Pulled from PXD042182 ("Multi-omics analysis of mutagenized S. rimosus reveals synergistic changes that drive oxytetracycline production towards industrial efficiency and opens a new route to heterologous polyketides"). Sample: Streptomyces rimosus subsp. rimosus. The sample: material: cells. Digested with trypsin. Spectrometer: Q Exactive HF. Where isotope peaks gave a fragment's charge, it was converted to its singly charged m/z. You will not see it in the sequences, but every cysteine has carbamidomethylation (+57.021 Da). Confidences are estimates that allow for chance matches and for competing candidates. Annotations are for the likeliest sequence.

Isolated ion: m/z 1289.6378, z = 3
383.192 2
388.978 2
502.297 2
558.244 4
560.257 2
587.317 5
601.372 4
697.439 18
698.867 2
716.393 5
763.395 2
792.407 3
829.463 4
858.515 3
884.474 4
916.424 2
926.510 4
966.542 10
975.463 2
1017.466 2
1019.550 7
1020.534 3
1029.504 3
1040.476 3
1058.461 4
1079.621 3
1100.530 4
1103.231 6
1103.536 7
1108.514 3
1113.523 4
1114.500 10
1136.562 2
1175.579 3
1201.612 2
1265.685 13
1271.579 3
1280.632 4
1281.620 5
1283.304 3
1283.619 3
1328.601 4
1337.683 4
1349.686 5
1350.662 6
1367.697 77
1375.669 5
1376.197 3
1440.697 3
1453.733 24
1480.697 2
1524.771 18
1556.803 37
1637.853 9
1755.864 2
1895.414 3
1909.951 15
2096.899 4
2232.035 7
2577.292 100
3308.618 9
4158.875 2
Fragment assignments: [(502.30, "y4"), (601.37, "y5"), (716.39, "y6"), (829.46, "y7"), (966.54, "y8"), (1079.62, "y9"), (1265.69, "y11"), (698.87, "y12++"), (1453.73, "y13"), (1524.77, "y14"), (1637.85, "y15"), (926.51, "y17++"), (1019.55, "y19++"), (1375.67, "y25++"), (3308.62, "y30"), (558.24, "b5"), (1017.47, "b9"), (1058.46, "b19++"), (1480.70, "y27-NH3++"), (1283.30, "precursor-H2O+++"), (1283.62, "precursor-NH3+++")]
Peptide matches:
1. LAEEDPSFQVHTDEETGQ[+0.9840]TIIAGMGELHLDVLVDR as its M+1 isotope (about even, 50%)
2. LAEEDPSFQVHTDEETGQTIIAGMGELHLDVLVDR as its M+2 isotope (less likely, 35%)
Either deamidation, or the instrument picked a heavier isotope.
Protein: Elongation factor G (fusA1, A0ABY3Z3I9)
Species: Streptomyces rimosus